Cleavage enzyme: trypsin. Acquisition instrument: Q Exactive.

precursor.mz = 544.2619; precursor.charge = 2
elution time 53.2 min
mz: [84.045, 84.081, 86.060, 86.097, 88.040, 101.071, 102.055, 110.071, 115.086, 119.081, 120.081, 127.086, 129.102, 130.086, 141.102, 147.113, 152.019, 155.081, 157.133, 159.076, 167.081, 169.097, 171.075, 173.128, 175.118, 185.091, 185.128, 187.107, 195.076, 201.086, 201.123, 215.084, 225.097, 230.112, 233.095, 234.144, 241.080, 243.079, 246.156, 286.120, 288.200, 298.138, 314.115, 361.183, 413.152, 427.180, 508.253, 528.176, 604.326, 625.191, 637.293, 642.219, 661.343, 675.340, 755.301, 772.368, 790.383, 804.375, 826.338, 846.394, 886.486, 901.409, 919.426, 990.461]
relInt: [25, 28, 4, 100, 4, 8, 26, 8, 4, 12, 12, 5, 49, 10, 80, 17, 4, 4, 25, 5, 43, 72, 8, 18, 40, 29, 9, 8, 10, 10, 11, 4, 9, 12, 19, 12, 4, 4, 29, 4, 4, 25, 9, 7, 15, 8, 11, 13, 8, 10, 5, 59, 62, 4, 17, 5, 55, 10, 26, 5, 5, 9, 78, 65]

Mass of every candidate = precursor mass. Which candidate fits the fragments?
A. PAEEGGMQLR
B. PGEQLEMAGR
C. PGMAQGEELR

PAEEGGMQLR, candidate A.

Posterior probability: 99%
Fragment matches: 86.097 imm(L/I), 141.102 a2, 919.426 y8, 169.097 b2, 990.461 y9, 661.343 y6, 790.383 y7, 175.118 y1, 102.055 imm(E), 298.138 b3, 84.045 imm(E-18), 201.086 int. AE, 901.409 y8-18, 427.180 b4, 604.326 y5, 101.071 imm(Q), 772.368 y7-18, 288.200 y2